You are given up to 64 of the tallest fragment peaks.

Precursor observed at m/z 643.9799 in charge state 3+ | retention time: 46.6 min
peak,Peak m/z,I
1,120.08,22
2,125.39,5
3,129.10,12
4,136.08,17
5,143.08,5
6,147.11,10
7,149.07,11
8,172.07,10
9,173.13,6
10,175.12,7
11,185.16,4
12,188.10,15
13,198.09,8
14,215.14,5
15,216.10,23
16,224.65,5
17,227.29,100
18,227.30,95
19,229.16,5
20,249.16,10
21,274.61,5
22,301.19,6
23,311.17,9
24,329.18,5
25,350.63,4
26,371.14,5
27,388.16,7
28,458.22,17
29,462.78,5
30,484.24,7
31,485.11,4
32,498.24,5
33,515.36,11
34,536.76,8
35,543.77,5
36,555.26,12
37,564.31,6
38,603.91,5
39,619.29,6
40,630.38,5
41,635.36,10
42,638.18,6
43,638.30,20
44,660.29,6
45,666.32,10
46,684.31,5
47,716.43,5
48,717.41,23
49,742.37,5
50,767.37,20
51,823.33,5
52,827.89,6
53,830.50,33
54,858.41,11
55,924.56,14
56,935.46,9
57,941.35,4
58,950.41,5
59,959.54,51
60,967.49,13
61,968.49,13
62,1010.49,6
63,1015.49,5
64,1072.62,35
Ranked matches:
1. YLDRYFHNQEEFLR, 0.90
Modified residues: none; Elemental formula: C89H124N24O25; Theoretical neutral mass: 1928.9169 Da; Precursor mass error: +0.5 ppm; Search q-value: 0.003; Protein match: HLA class II histocompatibility antigen, DR beta 3 chain (HLA-DRB3, P79483); Location: 55-68; Neutral mass: 1928.918 Da
Ions assigned: 120.08 = imm F | 136.08 = imm Y | 175.12 = y1 | 249.16 = a2 | 498.24 = b7(2+) | 536.76 = y8(2+) | 555.26 = b8(2+) | 564.31 = y4 | 619.29 = b9(2+) | 638.30 = precursor-NH3(3+) | 858.41 = b6 | 935.46 = y7

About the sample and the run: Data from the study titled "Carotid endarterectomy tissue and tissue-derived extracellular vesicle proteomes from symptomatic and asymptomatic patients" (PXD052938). The analysed material came from Homo sapiens. Protein cleavage by trypsin. Precursors were fragmented using HCD; instrument: Orbitrap Exploris 480.